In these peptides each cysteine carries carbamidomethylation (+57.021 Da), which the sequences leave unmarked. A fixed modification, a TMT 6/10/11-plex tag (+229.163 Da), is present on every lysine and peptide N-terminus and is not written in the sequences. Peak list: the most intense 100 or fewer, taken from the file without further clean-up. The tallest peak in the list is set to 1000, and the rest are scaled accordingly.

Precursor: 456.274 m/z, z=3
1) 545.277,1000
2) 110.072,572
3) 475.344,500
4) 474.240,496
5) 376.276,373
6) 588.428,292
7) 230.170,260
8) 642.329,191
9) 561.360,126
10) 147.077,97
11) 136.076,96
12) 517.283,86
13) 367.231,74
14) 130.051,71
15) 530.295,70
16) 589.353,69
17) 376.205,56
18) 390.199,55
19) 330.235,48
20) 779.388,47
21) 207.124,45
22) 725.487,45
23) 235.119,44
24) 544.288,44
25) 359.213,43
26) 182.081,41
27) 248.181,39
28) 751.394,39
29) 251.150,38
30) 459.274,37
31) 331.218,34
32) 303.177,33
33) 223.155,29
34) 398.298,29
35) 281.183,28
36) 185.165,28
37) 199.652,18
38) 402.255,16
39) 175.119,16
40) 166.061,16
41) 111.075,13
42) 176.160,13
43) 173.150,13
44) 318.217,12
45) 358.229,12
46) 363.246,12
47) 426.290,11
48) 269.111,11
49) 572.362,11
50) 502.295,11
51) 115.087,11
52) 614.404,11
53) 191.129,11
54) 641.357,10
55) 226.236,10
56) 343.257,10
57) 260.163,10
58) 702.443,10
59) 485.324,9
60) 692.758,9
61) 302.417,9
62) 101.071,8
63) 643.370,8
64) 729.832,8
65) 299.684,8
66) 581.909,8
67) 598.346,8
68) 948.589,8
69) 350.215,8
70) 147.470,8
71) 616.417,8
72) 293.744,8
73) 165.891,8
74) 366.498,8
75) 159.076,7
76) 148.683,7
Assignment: Q[Deamidated]DAPHLVK, probability 95%
Modified residues: deamidation on Q1
Chemical formula: C56[13C]8H105N13[15N]2O17
Calculated monoisotopic mass: 1365.8022 Da
Source protein: Ribosomal protein S6 kinase alpha-3 (RPS6KA3, P51812)
Precursor neutral mass: 1365.800 Da
Peak assignments: immonium H = 110.07 | immonium H iso1 = 111.08 | internal-PH-CO = 207.12 | internal-HL-CO = 223.16 | tag ion = 230.17 | internal-PH = 235.12 | internal-HL = 251.15 | a1 = 331.22 | b1 = 359.21 | y4^2 = 363.25 | y1 = 376.28 | b5^2 = 390.20 | b2 = 474.24 | y2 = 475.34 | a3 = 517.28 | b3 = 545.28 | y3 = 588.43 | b4 = 642.33 | y4 = 725.49 | a5 = 751.39 | b5 = 779.39

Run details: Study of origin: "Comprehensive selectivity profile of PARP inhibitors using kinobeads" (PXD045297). Taxon: Homo sapiens. Kinobeads competition pull-down with PARP inhibitors (olaparib, talazoparib, niraparib) in a lysate mix of human cell lines and placenta, in a 9-point dose-response with TMT quantification. The aim is to find kinase off-targets of each inhibitor. Experimental condition: material: lysate mix of HEK293, K-562, HepG2 cells and placenta; method: kinobeads pull-down, TMT labelled. Proteolysis: trypsin.